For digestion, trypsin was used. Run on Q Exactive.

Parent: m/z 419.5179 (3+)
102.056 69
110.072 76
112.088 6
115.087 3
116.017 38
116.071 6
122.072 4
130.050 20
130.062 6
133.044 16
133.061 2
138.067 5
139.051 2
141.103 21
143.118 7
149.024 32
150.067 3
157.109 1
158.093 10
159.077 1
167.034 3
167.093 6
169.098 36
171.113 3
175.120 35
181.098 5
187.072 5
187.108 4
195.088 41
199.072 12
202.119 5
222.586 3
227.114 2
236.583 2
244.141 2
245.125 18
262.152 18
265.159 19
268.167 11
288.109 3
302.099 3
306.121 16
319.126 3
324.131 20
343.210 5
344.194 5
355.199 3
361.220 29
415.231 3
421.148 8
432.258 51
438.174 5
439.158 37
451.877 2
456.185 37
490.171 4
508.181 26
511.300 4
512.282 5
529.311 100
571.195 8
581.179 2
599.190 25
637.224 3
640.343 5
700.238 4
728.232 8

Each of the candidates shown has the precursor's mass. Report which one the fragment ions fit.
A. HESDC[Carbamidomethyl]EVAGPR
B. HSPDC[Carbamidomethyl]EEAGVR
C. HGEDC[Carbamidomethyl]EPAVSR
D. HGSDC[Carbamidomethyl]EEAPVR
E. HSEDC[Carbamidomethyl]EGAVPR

Choose C, HGEDC[Carbamidomethyl]EPAVSR. Matched b and y ions stand at 1 for A, 1 for B, 11 for C, 2 for D and 1 for E.

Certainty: 0.99
Fragment assignments: 175.120 [y1] | 262.152 [y2] | 361.220 [y3] | 432.258 [y4] | 529.311 [y5] | 265.159 [y5^2+] | 195.088 [b2] | 324.131 [b3] | 439.158 [b4] | 599.190 [b5] | 728.232 [b6] | 157.109 [y1-18] | 158.093 [y1-17] | 244.141 [y2-18] | 245.125 [y2-17] | 343.210 [y3-18] | 344.194 [y3-17] | 415.231 [y4-17] | 511.300 [y5-18] | 512.282 [y5-17] | 640.343 [y6-18] | 306.121 [b3-18] | 421.148 [b4-18] | 581.179 [b5-18] | 167.093 [a2] | 571.195 [a5] | 700.238 [a6] | 141.103 [PA-28 internal] | 143.118 [AV-28 internal] | 159.077 [GE-28 internal] | 169.098 [PA internal] | 171.113 [AV internal] | 187.072 [GE internal] | 187.108 [VS internal] | 268.167 [PAV internal] | 302.099 [GED internal] | 355.199 [PAVS internal] | 102.056 [imm(E)] | 110.072 [imm(H)] | 112.088 [imm(R-17)] | 133.044 [imm(C(cam))]